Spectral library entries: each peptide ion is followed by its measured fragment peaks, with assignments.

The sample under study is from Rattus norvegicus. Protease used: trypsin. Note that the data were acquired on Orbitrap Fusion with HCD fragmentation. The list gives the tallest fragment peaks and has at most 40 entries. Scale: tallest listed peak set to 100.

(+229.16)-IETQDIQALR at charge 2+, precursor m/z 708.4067
[
{157.134, 5%}
{158.092, 10%} "y1-NH3"
{175.119, 40%} "y1"
{188.160, 5%}
{230.170, 69%} "tag ion"
{242.150, 5%} "int(IQ)"
{271.177, 9%} "y2-NH3"
{288.203, 5%} "y2"
{313.187, 8%} "int(IQA)"
{315.260, 20%} "a1"
{342.214, 6%} "y3-NH3"
{343.255, 19%} "b1"
{345.141, 9%} "int(TQD)"
{359.241, 7%} "y3"
{391.201, 4%}
{444.303, 5%} "a2"
{456.173, 8%}
{472.298, 26%} "b2"
{474.184, 6%} "int(ETQD)"
{487.299, 6%} "y4"
{573.346, 11%} "b3"
{600.383, 70%} "y5"
{701.404, 10%} "b4"
{715.410, 6%} "y6"
{744.446, 4%}
{816.431, 100%} "b5"
{843.469, 6%} "y7"
{929.515, 20%} "b6"
{944.516, 19%} "y8"
{1055.548, 5%} "y9-H2O"
{1057.573, 15%} "b7"
{1073.558, 23%} "y9"
{1128.610, 6%} "b8"
{1186.642, 10%}
{1240.655, 8%}
{1243.665, 6%}
{1257.679, 29%}
{1258.678, 31%}
{1260.690, 19%}
{1261.687, 21%}
]
Probability: 99%

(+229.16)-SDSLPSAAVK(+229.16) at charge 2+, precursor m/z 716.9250
[
{173.149, 5%}
{176.159, 5%}
{186.153, 6%}
{188.159, 8%}
{230.170, 76%} "tag ion"
{238.118, 10%} "int(PSA-H2O)"
{256.129, 11%} "int(PSA)"
{289.207, 9%} "a1"
{299.171, 5%}
{317.202, 13%} "b1"
{327.166, 25%} "int(PSAA)"
{360.245, 9%}
{376.276, 58%} "y1"
{426.235, 6%} "int(PSAAV)"
{432.229, 100%} "b2"
{475.344, 27%} "y2"
{491.267, 31%} "a3"
{501.251, 12%} "b3-H2O"
{519.262, 96%} "b3"
{546.382, 22%} "y3"
{586.340, 7%}
{604.351, 53%} "a4"
{614.336, 8%} "b4-H2O"
{617.419, 13%} "y4"
{632.346, 57%} "b4"
{647.384, 5%}
{704.451, 11%} "y5"
{729.398, 6%} "b5"
{798.419, 6%} "b6-H2O"
{801.503, 62%} "y6"
{816.431, 14%} "b6"
{859.472, 8%} "a7"
{869.457, 6%} "b7-H2O"
{887.468, 16%} "b7"
{958.505, 20%} "b8"
{1001.619, 9%} "y8"
{1057.573, 7%} "b9"
{1274.717, 6%}
{1275.714, 9%}
{1278.721, 7%}
]
Probability: 99%

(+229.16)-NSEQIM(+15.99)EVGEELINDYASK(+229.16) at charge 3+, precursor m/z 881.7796
[
{120.081, 7%}
{136.075, 12%} "imm Y"
{141.066, 7%} "int(AS-H2O)"
{159.076, 9%} "int(AS)"
{183.113, 10%}
{187.071, 13%} "int(GE)"
{230.170, 46%} "tag ion"
{259.074, 9%} "int(M(+15.99)E-H2O)"
{259.092, 8%} "int(EE)"
{277.085, 28%} "int(M(+15.99)E)"
{286.140, 8%} "int(EVG)"
{316.114, 16%} "int(GEE)"
{344.213, 7%} "b1"
{344.677, 9%}
{376.154, 7%} "int(M(+15.99)EV)"
{376.276, 44%} "y1"
{390.170, 8%} "int(IM(+15.99)E)"
{401.219, 21%}
{431.245, 8%} "b2"
{463.308, 56%} "y2"
{474.737, 30%}
{507.259, 11%}
{534.345, 45%} "y3"
{539.258, 18%}
{542.796, 8%}
{560.288, 36%} "b3"
{577.316, 7%}
{660.352, 14%} "a4"
{688.346, 100%} "b4"
{697.408, 40%} "y4"
{773.436, 15%} "a5"
{801.431, 82%} "b5"
{812.435, 21%} "y5"
{884.467, 12%} "b6-CH4SO"
{926.478, 43%} "y6"
{948.465, 22%} "b6"
{1013.510, 18%} "b7-CH4SO"
{1039.562, 15%} "y7"
{1077.508, 39%} "b7"
{1176.578, 9%} "b8"
]
Probability: 99%

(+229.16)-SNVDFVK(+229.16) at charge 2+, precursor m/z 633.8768
[
{120.081, 4%} "imm F"
{173.149, 7%}
{176.159, 5%}
{181.599, 4%}
{186.153, 7%}
{188.159, 11%}
{230.170, 89%} "tag ion"
{230.176, 5%}
{248.180, 5%}
{289.207, 8%} "a1"
{317.202, 16%} "b1"
{329.145, 4%} "int(NVD)"
{345.197, 8%}
{376.276, 57%} "y1"
{403.250, 11%} "a2"
{431.245, 33%} "b2"
{475.344, 20%} "y2"
{502.319, 20%} "a3"
{530.314, 15%} "b3"
{544.292, 5%}
{573.356, 4%}
{622.412, 47%} "y3"
{624.871, 7%} "prec-H2O²⁺"
{625.362, 5%} "prec-NH3²⁺"
{645.340, 100%} "b4"
{737.439, 17%} "y4"
{764.414, 11%} "a5"
{792.409, 38%} "b5"
{836.507, 5%} "y5"
{863.481, 7%} "a6"
{891.476, 16%} "b6"
{909.488, 5%}
{950.550, 7%} "y6"
{1037.582, 12%}
{1091.599, 5%}
{1094.606, 4%}
{1108.621, 21%}
{1109.617, 22%}
{1111.628, 15%}
{1112.625, 16%}
]
Probability: 99%

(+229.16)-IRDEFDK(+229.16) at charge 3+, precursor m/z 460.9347
[
{120.081, 77%} "imm F"
{159.092, 21%}
{175.119, 15%}
{181.061, 12%}
{199.180, 20%}
{230.170, 77%} "tag ion"
{271.703, 19%}
{301.207, 18%}
{307.695, 23%} "b3²⁺"
{343.255, 11%} "b1"
{358.219, 13%}
{359.213, 20%}
{368.136, 15%}
{372.217, 12%} "b4²⁺"
{376.276, 62%} "y1"
{386.261, 23%}
{406.216, 16%}
{420.214, 22%}
{429.219, 43%}
{429.266, 23%}
{433.297, 47%}
{472.177, 15%}
{472.297, 51%}
{491.303, 31%} "y2"
{498.288, 12%}
{503.264, 29%} "b6²⁺"
{508.288, 16%}
{512.269, 30%}
{516.298, 32%}
{561.278, 15%}
{571.366, 100%}
{597.356, 35%} "b3-NH3"
{611.836, 14%}
{612.336, 17%}
{613.840, 17%}
{638.372, 12%} "y3"
{682.372, 13%}
{694.352, 49%}
{708.425, 12%}
{726.399, 21%} "b4-NH3"
]
Probability: 99%

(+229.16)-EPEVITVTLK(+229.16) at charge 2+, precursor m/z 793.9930
[
{120.081, 5%}
{173.149, 7%}
{175.119, 8%}
{176.160, 7%}
{186.153, 8%}
{188.159, 7%}
{199.108, 9%} "int(PE-CO)"
{227.102, 30%} "int(PE)"
{230.170, 100%} "tag ion"
{230.176, 6%}
{248.181, 7%}
{326.171, 33%} "int(PEV)"
{331.218, 46%} "a1"
{345.197, 6%}
{359.213, 57%} "b1"
{376.276, 38%} "y1"
{439.255, 7%} "int(PEVI)"
{456.265, 5%} "b2"
{489.360, 15%} "y2"
{494.272, 4%}
{522.292, 9%}
{557.313, 8%} "a3"
{585.308, 32%} "b3"
{587.372, 5%}
{590.407, 25%} "y3"
{623.306, 4%}
{656.381, 11%} "a4"
{684.376, 24%} "b4"
{689.475, 9%} "y4"
{714.387, 6%}
{790.523, 21%} "y5"
{797.459, 13%} "b5"
{880.497, 6%} "b6-H2O"
{898.507, 11%} "b6"
{903.607, 9%} "y6"
{979.565, 5%} "b7-H2O"
{997.575, 4%} "b7"
{1002.673, 5%} "y7"
{1228.769, 15%} "y9"
{1428.850, 4%}
]
Probability: 99%